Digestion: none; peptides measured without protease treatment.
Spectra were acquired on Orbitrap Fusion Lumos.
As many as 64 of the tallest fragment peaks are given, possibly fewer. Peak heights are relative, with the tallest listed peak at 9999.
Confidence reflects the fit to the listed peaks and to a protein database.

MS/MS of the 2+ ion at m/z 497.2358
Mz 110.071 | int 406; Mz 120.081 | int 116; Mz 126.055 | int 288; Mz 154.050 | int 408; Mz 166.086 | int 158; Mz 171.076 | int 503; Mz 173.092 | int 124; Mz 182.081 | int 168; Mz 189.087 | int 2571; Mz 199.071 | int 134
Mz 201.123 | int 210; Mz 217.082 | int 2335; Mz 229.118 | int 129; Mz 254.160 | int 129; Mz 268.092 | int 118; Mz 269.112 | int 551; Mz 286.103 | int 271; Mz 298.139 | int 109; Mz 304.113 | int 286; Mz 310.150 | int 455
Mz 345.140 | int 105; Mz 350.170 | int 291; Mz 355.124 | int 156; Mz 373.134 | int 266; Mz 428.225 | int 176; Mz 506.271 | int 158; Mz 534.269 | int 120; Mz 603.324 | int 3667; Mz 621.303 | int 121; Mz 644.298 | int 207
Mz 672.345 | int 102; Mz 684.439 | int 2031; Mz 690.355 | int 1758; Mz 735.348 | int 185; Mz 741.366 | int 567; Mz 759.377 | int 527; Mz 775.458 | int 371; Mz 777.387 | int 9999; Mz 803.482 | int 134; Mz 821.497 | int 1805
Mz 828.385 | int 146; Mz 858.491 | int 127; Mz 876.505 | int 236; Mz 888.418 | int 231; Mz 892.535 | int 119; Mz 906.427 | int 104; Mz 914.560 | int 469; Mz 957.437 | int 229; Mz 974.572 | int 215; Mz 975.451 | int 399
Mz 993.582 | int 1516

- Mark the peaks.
  - 166.086: y(1) +F
- 350.170: y(3) +PS
- 506.271: y(4) +R
- 603.324: y(5) +P
- 690.355: y(6) +S
- 777.387: y(7) +S
- 906.427: y(8) +E
- 217.082: b(2) +SE
- 304.113: b(3) +S
- 644.298: b(6) +SPR
- 828.385: b(8) +PS
- 672.345: y(6)-18
- 759.377: y(7)-18
- 888.418: y(8)-18
- 199.071: b(2)-18
- 286.103: b(3)-18
- 373.134: b(4)-18
- 189.087: a(2)
- 254.160: PR internal
- 428.225: SSPR internal
- 120.081: F immonium

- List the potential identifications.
  SESSPRPSF, probability 99%
Likely co-fragmented peptide: TAHPRVLTV, 2+, precursor 497.30. Ions: b(2) 173.092, b(3) 310.150, y(6) 684.439, b(7) 775.458, y(7) 821.497, b(8) 876.505, y(8) 892.535